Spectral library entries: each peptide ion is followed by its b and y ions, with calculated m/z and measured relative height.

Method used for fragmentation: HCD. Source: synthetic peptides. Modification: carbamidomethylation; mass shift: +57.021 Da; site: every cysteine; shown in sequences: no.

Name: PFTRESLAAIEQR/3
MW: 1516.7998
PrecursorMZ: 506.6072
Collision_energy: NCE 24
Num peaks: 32
175.12 5 y1
245.13 11 b2
251.64 1 b4++
273.16 19 y4++
303.18 31 y2
308.67 14 y5++
316.16 4 b5++
344.19 11 y6++
359.68 21 b6++
400.73 1 y7++
416.22 46 b7++
432.22 77 y3
451.74 70 b8++
487.26 52 b9++
502.28 4 b4
543.80 9 b10++
545.30 70 y4
586.82 3 y10++
608.32 8 b11++
616.34 81 y5
631.32 3 b5
637.35 85 y11++
672.35 1 b12++
687.38 55 y6
710.88 100 y12++
718.35 16 b6
800.46 4 y7
831.44 33 b7
887.49 2 y8
902.47 28 b8
973.51 34 b9
1086.59 2 b10

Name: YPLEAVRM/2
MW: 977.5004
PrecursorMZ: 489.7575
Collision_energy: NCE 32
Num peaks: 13
150.06 8 y1
261.12 14 b2
306.16 3 y2
359.70 1 y6++
374.21 2 b3
405.23 6 y3
408.23 85 y7++
415.23 1 b7++
476.26 34 y4
503.25 2 b4
605.31 88 y5
718.39 100 y6
815.44 42 y7

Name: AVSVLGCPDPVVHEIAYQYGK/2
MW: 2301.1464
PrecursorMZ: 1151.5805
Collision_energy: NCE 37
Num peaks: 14
147.11 26 y1
171.11 72 b2
204.13 43 y2
258.14 100 b3
357.21 30 b4
367.20 61 y3
495.26 18 y4
658.32 26 y5
729.36 29 y6
842.44 17 y7
971.48 17 y8
1108.54 30 y9
1207.61 11 y10
1403.73 17 y12

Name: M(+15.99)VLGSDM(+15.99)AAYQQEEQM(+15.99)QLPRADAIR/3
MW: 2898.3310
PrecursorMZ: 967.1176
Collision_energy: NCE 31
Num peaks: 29
175.12 30 y1
247.11 100 b2
288.20 2 y2
359.24 72 y3
360.20 83 b3
399.73 15 y7++
417.22 2 b4
456.27 4 y8++
474.27 2 y4
504.25 3 b5
520.30 3 y9++
545.30 5 y5
593.82 3 y10++
619.28 6 b6
657.85 11 y11++
722.37 11 y12++
786.89 10 y13++
798.46 5 y7
850.92 18 y14++
914.95 26 y15++
996.48 41 y16++
1032.00 36 y17++
1067.52 29 y18++
1141.04 11 y19++
1198.55 16 y20++
1242.07 7 y21++
1270.58 35 y22++
1271.06 57 b22++
1327.12 22 y23++

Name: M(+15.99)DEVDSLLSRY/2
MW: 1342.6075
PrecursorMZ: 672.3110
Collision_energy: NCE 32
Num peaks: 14
182.08 21 y1
263.07 63 b2
338.18 6 y2
392.11 61 b3
425.21 25 y3
491.18 7 b4
538.30 32 y4
606.21 4 b5
651.38 18 y5
738.41 55 y6
853.44 100 y7
952.51 60 y8
1081.55 27 y9
1196.58 12 y10

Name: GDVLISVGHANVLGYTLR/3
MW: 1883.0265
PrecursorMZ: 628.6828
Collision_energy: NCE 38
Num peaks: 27
173.06 15 b2
175.12 33 y1
272.12 100 b3
288.20 8 y2
385.21 23 b4
389.25 11 y3
498.29 2 b5
552.31 12 y4
572.32 28 y10++
600.83 17 y11++
609.34 81 y5
650.36 7 y12++
693.88 21 y13++
722.42 69 y6
741.41 3 b8
750.42 14 y14++
806.96 3 y15++
821.49 24 y7
935.53 66 y8
949.51 2 b10
1006.57 87 y9
1063.55 5 b11
1143.63 12 y10
1162.62 3 b12
1200.65 25 y11
1299.72 3 y12
1386.75 7 y13

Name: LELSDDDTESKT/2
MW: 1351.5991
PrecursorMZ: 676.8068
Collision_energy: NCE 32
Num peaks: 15
120.07 2 y1
243.13 100 b2
248.16 7 y2
335.19 11 y3
356.22 7 b3
443.25 2 b4
464.24 6 y4
555.74 3 y10++
565.28 11 y5
680.31 9 y6
795.34 13 y7
910.36 24 y8
997.40 67 y9
1110.48 66 y10
1239.52 11 y11

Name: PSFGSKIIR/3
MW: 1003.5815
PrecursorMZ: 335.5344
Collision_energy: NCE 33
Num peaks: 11
175.12 77 y1
185.09 14 b2
288.20 66 y2
308.71 5 y5++
332.16 5 b3
337.22 19 y6++
401.29 76 y3
410.76 22 y7++
529.38 18 y4
616.41 17 y5
673.44 100 y6

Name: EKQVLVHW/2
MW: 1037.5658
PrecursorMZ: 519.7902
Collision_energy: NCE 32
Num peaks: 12
205.10 72 y1
258.14 7 b2
342.16 100 y2
417.75 21 b7++
441.22 14 y3
485.27 7 b4
554.31 15 y4
598.36 20 b5
653.38 12 y5
697.42 62 b6
781.44 12 y6
834.48 28 b7

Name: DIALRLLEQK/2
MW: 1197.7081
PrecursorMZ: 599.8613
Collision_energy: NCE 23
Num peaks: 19
147.11 35 y1
229.12 25 b2
275.17 90 y2
300.16 15 b3
404.21 22 y3
450.29 8 y7++
462.78 6 b8++
485.81 27 y8++
517.30 9 y4
526.81 6 b9++
542.35 100 y9++
569.34 12 b5
630.38 8 y5
682.42 8 b6
795.51 29 b7
899.57 5 y7
924.55 92 b8
970.60 12 y8
1052.61 32 b9

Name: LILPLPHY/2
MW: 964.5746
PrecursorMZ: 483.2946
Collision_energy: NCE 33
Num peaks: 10
182.08 2 y1
227.18 57 b2
313.67 19 y5++
319.14 21 y2
340.26 2 b3
370.21 4 y6++
416.19 100 y3
529.28 7 y4
626.33 38 y5
739.41 27 y6